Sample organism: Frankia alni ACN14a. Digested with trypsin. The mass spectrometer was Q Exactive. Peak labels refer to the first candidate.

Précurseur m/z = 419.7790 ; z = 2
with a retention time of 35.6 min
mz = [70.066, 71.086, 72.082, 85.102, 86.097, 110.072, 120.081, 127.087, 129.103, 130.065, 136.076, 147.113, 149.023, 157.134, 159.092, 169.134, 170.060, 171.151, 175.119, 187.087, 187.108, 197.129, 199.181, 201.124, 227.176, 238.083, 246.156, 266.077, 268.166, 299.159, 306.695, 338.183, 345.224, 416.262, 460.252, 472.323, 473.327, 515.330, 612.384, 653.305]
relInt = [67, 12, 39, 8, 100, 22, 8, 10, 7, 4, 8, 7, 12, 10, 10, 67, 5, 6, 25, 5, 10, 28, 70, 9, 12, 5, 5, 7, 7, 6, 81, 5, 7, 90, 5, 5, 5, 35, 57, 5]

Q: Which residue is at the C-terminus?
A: Arginine, symbol R.

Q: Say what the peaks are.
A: 175.119 [y1 +R], 246.156 [y2 +A], 345.224 [y3 +V], 416.262 [y4 +A], 515.330 [y5 +V], 612.384 [y6 +P], 306.695 [y6++], 227.176 [b2 +LI], 199.181 [a2], 169.134 [int. PV-CO], 197.129 [int. PV], 268.166 [int. PVA], 70.066 [imm P], 72.082 [imm V], 86.097 [imm L/I]

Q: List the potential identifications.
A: LIPVAVAR
Certainty: 99%

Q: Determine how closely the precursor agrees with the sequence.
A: Calculation gives m/z 419.7791, hence an error of -0.2 ppm.